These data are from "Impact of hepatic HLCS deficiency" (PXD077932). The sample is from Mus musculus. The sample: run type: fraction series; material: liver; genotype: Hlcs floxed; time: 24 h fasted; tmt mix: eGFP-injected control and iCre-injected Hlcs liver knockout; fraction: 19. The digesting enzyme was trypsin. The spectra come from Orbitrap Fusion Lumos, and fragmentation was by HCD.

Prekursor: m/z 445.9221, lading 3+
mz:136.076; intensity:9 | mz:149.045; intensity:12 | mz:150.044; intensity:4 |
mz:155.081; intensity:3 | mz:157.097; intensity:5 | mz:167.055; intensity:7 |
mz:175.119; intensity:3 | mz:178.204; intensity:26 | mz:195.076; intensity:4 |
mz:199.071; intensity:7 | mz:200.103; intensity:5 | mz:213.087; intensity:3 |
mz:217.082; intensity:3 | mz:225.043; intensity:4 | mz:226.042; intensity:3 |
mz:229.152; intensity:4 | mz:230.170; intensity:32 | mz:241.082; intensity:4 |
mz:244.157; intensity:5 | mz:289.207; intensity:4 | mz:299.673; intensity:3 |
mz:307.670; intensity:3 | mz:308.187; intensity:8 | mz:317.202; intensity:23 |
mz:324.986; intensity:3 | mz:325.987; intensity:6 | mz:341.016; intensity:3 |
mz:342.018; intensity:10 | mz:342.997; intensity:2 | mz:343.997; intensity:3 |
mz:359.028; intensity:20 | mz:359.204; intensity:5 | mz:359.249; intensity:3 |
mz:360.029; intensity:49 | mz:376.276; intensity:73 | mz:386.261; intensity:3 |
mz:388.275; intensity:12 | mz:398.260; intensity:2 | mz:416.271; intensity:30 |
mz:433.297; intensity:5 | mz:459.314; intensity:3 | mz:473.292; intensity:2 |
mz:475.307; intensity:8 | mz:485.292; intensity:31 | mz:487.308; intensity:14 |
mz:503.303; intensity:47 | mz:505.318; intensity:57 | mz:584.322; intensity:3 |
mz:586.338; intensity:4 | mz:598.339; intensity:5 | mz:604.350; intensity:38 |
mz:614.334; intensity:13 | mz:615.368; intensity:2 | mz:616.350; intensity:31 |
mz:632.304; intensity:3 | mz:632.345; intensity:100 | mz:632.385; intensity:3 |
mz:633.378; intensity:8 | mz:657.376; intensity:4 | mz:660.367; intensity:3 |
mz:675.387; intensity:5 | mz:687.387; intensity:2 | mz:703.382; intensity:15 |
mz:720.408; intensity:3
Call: [TMT6plex]-SVSEAQEK[TMT6plex] 99%
Calculated mass: 1334.7447 Da
Share of listed intensity explained: 71%
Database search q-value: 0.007
Protein match: TBC1 domain family member 15 (Tbc1d15, Q9CXF4)
Location: 375-382
Protein's organism: Mus musculus
Stretches of unproven order: none
Annotation: 199.071: int(SE-H2O), 200.103: int(AQ), 217.082: int(SE), 230.170: whole tag, 244.157: y2-H2O++, 289.207: a1, 308.187: y3-H2O++, 317.202: b1, 359.249: y1-NH3, 376.276: y1, 388.275: a2, 398.260: b2-H2O, 416.271: b2, 475.307: a3, 485.292: b3-H2O, 487.308: y2-H2O, 503.303: b3, 505.318: y2, 604.350: a4, 614.334: b4-H2O, 615.368: y3-H2O, 616.350: y3-NH3, 632.345: b4, 633.378: y3, 675.387: a5, 687.387: y4-NH3, 703.382: b5